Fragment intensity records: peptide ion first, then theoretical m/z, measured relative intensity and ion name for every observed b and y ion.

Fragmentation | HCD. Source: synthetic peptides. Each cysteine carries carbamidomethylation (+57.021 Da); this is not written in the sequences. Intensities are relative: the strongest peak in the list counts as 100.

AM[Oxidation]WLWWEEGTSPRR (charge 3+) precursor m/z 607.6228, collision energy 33
175.119		10 "y1"
219.080		34 "b2"
337.191		6 "y6^2+"
401.712		8 "y7^2+"
405.159		17 "b3"
428.273		2 "y3"
466.233		8 "y8^2+"
515.305		1 "y4"
518.243		2 "b4"
559.273		36 "y9^2+"
652.313		91 "y10^2+"
673.374		7 "y6"
708.855		53 "y11^2+"
801.894		100 "y12^2+"
931.459		4 "y8"
1117.538		3 "y9"
1303.618		1 "y10"

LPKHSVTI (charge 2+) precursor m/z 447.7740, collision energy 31
132.102		36 "y1"
211.144		7 "b2"
233.150		87 "y2"
282.169		7 "b5^2+"
331.703		9 "b6^2+"
339.239		7 "b3"
382.227		24 "b7^2+"
391.232		100 "y7^2+"
556.309		19 "y5"
563.330		15 "b5"
662.398		22 "b6"
684.404		20 "y6"
763.446		21 "b7"
781.457		60 "y7"

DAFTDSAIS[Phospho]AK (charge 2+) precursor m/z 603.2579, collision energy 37
147.113		89 "y1"
187.071		100 "b2"
218.150		23 "y2"
334.140		30 "b3"
385.148		35 "y3"
656.302		28 "y6"
771.328		21 "y7"
872.376		44 "y8"

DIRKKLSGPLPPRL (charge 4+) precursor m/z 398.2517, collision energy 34
132.102		6 "y1"
229.118		1 "b2"
241.658		17 "y4^2+"
288.203		6 "y2"
321.208		2 "b5^2+"
332.538		6 "b9^3+"
370.233		4 "b10^3+"
377.750		1 "b6^2+"
385.256		70 "y3"
421.266		3 "b7^2+"
449.777		82 "b8^2+"
475.295		5 "y9^2+"
482.309		100 "y4"
498.303		19 "b9^2+"
513.314		3 "b4"
554.846		20 "b10^2+"
595.393		3 "y5"
641.409		2 "b5"
754.493		2 "b6"
841.525		1 "b7"
898.547		2 "b8"

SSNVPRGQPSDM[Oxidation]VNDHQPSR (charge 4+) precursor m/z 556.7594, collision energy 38
175.071		27 "b2"
175.119		31 "y1"
289.114		16 "b3"
312.664		26 "y5^2+"
359.204		100 "y3"
370.178		15 "y6^2+"
388.183		4 "b4"
427.199		16 "y7^2+"
476.733		5 "y8^2+"
487.262		39 "y4"
550.251		5 "y9^2+"
612.952		15 "y16^3+"
624.321		75 "y5"
699.807		5 "y12^2+"
739.348		48 "y6"
826.417		6 "b8"
853.391		44 "y7"
952.460		15 "y8"

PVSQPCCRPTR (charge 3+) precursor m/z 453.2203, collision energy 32
175.119		3 "y1"
197.128		7 "b2"
284.160		1 "b3"
373.219		4 "y3"
473.721		19 "y7^2+"
537.750		4 "y8^2+"
581.266		100 "y9^2+"
630.800		42 "y10^2+"
946.435		1 "y7"